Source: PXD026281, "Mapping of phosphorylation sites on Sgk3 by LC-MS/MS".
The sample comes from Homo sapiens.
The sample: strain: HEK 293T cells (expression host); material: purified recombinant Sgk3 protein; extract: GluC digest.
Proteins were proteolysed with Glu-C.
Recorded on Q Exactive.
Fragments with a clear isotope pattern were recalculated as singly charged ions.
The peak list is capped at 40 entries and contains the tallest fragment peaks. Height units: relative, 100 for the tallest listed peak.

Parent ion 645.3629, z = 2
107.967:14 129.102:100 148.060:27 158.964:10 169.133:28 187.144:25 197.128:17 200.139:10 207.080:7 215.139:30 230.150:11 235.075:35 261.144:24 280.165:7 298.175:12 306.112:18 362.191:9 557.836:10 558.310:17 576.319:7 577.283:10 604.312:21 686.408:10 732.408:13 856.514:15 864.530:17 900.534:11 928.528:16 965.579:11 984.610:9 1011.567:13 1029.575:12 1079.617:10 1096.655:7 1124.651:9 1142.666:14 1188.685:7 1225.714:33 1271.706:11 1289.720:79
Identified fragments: y1 at 148.060, y2 at 261.144, y3 at 362.191, y5 at 558.310, y6 at 686.408, y8 at 856.514, y9 at 984.610, b2 at 235.075, b3 at 306.112, b6 at 604.312, b7 at 732.408, b9 at 928.528, b10 at 1029.575, b11 at 1142.666, b9-CH4SO at 864.530, b10-CH4SO at 965.579, b10-H2O at 1011.567, b11-H2O at 1124.651, a2 at 207.080, a6 at 576.319, a9 at 900.534, parent at 1289.720, int PVT-H2O at 280.165, int PVT at 298.175
Putative IDs:
1. M(+15.99)SAKGIKPVTLE (high)
PTMs: oxidation on M1
Formula: C56H100N14O18S
Calculated monoisotopic mass: 1288.7061 Da
Share of listed intensity explained: 55%
Cleavages seen: 8 of 11
Source protein: 4-trimethylaminobutyraldehyde dehydrogenase (ALDH9A1, P49189)
Protein positions: 243-254
Species: Homo sapiens
Residues whose order the peaks leave open: M1-S2, G5-I6, P8-V9